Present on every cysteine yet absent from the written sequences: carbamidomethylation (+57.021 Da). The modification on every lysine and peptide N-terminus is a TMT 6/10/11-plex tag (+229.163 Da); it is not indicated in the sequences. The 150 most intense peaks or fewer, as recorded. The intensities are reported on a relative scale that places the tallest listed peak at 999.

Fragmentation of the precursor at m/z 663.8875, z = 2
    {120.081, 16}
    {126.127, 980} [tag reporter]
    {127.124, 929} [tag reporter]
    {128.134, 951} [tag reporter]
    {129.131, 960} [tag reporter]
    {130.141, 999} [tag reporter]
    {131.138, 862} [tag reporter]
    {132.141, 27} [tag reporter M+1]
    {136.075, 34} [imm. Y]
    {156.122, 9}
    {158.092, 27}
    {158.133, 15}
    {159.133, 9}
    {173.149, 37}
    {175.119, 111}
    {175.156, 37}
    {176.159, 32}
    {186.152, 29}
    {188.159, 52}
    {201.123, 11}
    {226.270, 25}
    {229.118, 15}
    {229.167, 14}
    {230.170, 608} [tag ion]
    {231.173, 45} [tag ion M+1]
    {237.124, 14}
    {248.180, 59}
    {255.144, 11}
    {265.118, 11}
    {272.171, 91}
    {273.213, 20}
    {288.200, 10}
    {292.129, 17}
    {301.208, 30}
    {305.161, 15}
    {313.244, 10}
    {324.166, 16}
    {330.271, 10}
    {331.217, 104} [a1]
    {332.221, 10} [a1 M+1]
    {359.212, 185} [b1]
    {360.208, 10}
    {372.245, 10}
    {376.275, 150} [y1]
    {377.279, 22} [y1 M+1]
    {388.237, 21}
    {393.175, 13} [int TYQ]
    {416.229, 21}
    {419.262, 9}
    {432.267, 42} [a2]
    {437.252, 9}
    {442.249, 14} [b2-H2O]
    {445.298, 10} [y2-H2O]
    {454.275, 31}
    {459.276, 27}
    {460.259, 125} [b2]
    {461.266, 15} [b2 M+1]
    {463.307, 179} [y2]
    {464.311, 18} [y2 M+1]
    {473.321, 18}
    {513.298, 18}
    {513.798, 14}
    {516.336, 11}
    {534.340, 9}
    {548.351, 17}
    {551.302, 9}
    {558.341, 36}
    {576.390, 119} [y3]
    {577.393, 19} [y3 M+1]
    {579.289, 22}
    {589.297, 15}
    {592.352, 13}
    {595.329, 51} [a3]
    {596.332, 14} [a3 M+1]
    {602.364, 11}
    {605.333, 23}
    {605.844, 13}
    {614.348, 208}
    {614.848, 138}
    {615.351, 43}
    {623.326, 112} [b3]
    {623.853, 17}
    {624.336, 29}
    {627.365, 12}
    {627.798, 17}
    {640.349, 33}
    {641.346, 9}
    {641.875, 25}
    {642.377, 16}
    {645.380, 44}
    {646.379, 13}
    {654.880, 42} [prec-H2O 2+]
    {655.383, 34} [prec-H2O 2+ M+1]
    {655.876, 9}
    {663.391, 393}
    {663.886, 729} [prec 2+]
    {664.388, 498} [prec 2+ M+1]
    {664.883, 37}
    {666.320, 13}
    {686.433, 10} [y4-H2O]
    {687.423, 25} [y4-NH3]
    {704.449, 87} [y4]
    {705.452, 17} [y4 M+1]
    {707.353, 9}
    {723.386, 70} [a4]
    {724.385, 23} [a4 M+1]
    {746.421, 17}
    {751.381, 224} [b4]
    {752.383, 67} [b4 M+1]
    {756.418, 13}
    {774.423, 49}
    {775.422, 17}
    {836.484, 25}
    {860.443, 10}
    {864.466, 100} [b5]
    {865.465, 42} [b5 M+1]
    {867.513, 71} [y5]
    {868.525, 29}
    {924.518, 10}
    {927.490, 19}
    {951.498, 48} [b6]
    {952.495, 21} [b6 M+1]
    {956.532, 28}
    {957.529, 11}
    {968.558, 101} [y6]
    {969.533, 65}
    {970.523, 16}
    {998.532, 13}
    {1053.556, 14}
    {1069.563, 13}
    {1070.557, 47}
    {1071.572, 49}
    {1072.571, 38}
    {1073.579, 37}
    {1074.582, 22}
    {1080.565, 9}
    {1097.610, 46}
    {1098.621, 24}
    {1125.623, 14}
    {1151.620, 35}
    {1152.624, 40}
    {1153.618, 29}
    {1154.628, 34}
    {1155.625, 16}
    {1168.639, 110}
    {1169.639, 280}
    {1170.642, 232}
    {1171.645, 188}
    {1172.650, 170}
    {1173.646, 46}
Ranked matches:
1. ETYQLSK - 0.99
Modifications: only the fixed ones
Elemental formula: C54[13C]8H101N11[15N]2O18
Monoisotopic mass: 1325.7597 Da
Mass error: +0.6 ppm
Share of listed intensity explained: 71%
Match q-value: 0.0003
Order not shown by the fragments: none

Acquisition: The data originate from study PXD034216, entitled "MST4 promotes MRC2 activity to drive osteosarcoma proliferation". The sample under study is from Homo sapiens. The sample: strain: SaOS-2; material: osteosarcoma cells; tmt mix: MST4 overexpression and empty vector control, three replicates each. The digest was prepared with trypsin. Data were collected with HCD fragmentation on Orbitrap Fusion.